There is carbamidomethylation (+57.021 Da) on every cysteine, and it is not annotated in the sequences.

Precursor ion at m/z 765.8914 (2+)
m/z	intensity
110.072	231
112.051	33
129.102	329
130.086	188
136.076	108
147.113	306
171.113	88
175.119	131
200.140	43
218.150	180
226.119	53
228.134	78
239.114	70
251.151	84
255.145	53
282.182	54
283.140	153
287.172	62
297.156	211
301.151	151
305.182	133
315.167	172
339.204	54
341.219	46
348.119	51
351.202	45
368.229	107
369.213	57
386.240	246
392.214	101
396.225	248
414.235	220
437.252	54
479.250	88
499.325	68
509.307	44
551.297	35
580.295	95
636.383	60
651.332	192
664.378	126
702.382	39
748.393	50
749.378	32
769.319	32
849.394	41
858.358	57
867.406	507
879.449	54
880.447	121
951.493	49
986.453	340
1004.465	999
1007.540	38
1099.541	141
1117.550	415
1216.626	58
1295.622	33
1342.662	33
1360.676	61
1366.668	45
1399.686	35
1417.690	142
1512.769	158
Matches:
1. LGGSVIHTDATSSSAK	0.99
PTMs: none | Backbone bonds with an ion: 14 of 15 | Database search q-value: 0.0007 | Measured neutral mass: 1529.768 Da | Order not fixed by the main ion series: T8-D9
Assigned peaks: 110.07 = imm H, 129.10 = y1-H2O, 130.09 = y1-NH3, 147.11 = y1, 171.11 = b2, 200.14 = a3, 218.15 = y2, 228.13 = b3, 239.11 = internal HT, 251.15 = internal IH, 287.17 = y3-H2O, 297.16 = b4-H2O, 301.15 = internal GGSV, 305.18 = y3, 315.17 = b4, 386.24 = a5, 392.21 = y4, 396.23 = b5-H2O, 414.24 = b5, 437.25 = internal SVIH, 479.25 = y5, 509.31 = b6-H2O, 580.30 = y6, 636.38 = a7, 651.33 = y7, 664.38 = b7, 849.39 = y9-H2O, 867.41 = y9, 880.45 = b9, 951.49 = b10, 986.45 = y10-H2O, 1004.47 = y10, 1099.54 = y11-H2O, 1117.55 = y11, 1216.63 = y12, 1295.62 = b14-H2O, 1342.66 = y14-H2O, 1360.68 = y14, 1366.67 = b15-H2O, 1399.69 = y15-H2O, 1417.69 = y15

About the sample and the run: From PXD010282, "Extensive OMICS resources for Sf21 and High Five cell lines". The study covers Spodoptera frugiperda and Trichoplusia ni. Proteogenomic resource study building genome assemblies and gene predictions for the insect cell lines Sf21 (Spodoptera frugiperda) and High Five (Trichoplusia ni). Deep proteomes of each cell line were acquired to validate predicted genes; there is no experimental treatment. The sample: strain: Sf21; material: cells; extract: tryptic peptides, high pH reversed-phase prefractionated; method: MaxQuant Andromeda peak list, HCD FTMS. The sample was digested using trypsin. The software merged each recognised isotope cluster into one peak at charge 1.